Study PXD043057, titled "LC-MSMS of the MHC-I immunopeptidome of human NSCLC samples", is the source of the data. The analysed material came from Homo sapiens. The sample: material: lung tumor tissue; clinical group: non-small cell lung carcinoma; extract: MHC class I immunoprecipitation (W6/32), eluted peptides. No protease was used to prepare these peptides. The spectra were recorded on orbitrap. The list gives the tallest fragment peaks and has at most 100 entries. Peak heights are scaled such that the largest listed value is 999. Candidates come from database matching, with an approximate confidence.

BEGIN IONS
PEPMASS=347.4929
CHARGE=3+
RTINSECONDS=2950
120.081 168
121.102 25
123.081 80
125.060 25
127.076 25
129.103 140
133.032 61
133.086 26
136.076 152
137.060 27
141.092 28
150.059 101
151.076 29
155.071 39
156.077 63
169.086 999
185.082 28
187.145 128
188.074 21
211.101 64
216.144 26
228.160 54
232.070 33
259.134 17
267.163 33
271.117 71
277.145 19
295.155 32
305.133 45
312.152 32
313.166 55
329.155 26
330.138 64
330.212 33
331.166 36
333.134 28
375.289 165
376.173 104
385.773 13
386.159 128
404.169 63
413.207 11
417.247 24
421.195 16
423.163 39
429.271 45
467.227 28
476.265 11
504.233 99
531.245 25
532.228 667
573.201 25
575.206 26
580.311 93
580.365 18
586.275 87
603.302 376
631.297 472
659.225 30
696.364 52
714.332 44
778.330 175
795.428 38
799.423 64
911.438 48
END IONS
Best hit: HEHQVM(ox)LM
Confidence: 0.98
Formula: C43H69N13O13S2 | Monoisotopic mass: 1039.4579 Da | Precursor mass error: -1.0 ppm | Bonds covered: 5 of 7 | Protein match: Non-POU domain-containing octamer-binding protein (NONO, Q15233)
Fragment matches:
y1	150.059
a3	376.173
b3-18	386.159
b3	404.169
a4	504.233
b4	532.228
a5	603.302
b5	631.297
b6-64	714.332
b6	778.330